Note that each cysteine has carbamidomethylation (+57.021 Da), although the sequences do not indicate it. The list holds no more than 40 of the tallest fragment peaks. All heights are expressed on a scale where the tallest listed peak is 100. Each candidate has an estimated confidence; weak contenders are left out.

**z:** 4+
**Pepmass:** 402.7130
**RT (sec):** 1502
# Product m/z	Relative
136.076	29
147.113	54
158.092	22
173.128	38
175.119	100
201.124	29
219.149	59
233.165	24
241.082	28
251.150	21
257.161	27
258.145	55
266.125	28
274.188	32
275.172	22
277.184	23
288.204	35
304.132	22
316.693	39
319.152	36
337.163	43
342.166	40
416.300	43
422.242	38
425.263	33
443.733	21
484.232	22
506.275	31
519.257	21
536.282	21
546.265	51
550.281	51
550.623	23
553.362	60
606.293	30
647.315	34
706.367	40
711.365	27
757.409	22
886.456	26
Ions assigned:
147.11 → y1
257.16 → y2-H2O
258.15 → y2-NH3
275.17 → y2
422.24 → y3
443.73 → b7(2+)
519.26 → y4-NH3
536.28 → y4
606.29 → y5-NH3
757.41 → b6
886.46 → b7
Leading candidate: KKELEEEVSNFQK [99%]
Modifications: none | Formula: C70H114N18O25 | Theoretical neutral mass: 1606.8203 Da | Error: +1.6 ppm | Share of listed intensity explained: 24% | Cleavages seen: 6 of 12 | Source protein: Septin-11 (Septin11, Q8C1B7) | Residues: 385-397 | Residues whose order the peaks leave open: K1-E6, V8-S9

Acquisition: The sample under study is from Mus musculus. Sample details: strain: C57; material: sensorimotor cortex homogenate; treatment: alpha-synuclein preformed fibrils; time: 3 months post-injection; extract: phosphopeptide enrichment (PolyMAC). Digestion protease: trypsin. The peptide ions were fragmented by HCD; the mass spectrometer was Orbitrap Fusion Lumos.